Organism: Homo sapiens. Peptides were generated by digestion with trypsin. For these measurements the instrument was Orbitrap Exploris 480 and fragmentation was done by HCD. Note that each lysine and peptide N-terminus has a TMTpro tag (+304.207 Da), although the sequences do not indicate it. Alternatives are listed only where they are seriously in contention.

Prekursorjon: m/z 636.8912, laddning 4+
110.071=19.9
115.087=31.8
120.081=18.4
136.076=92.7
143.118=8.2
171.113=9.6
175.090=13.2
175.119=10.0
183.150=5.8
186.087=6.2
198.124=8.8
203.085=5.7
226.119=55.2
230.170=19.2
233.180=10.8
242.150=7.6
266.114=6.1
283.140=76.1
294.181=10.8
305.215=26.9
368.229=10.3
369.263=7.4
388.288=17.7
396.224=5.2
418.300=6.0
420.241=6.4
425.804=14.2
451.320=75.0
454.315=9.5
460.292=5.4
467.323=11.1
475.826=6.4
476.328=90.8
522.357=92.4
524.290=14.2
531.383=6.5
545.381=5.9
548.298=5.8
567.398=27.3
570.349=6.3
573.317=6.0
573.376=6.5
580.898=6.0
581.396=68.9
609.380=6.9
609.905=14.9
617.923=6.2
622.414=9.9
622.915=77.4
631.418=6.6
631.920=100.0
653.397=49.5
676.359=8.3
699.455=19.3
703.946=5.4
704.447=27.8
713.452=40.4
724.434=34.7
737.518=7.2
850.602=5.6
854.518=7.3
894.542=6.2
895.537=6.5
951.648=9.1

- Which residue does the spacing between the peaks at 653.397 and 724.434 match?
  Between the peaks lies a gap of 71.037, matching alanine (A), for which the residue mass is 71.037.

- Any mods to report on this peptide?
  No, none.

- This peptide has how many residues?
  Peptide length = 15 residues.

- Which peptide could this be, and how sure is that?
  KLTPITYPQGLAMAK
Reliability: 99%
Alternative assignments: nothing close

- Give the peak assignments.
  136.08 -> immonium Y; 143.12 -> GL-CO internal; 171.11 -> GL internal; 175.09 -> AM-CO internal; 186.09 -> QG internal; 198.12 -> PQ-CO internal; 203.09 -> AM internal; 226.12 -> PQ internal; 242.15 -> GLA internal; 283.14 -> PQG internal; 305.22 -> tag ion; 369.26 -> b1^2; 396.22 -> PQGL internal; 425.80 -> b2^2; 451.32 -> y1; 467.32 -> b3-H2O^2; 476.33 -> b3^2; 522.36 -> y2; 581.40 -> b5^2; 622.92 -> b6-H2O^2; 631.92 -> b6^2; 653.40 -> y3; 704.45 -> b7-H2O^2; 713.45 -> b7^2; 724.43 -> y4; 737.52 -> b1; 850.60 -> b2; 854.52 -> b10^2; 894.54 -> y6; 951.65 -> b3

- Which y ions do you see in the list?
  y1, y2, y3, y4 and y6.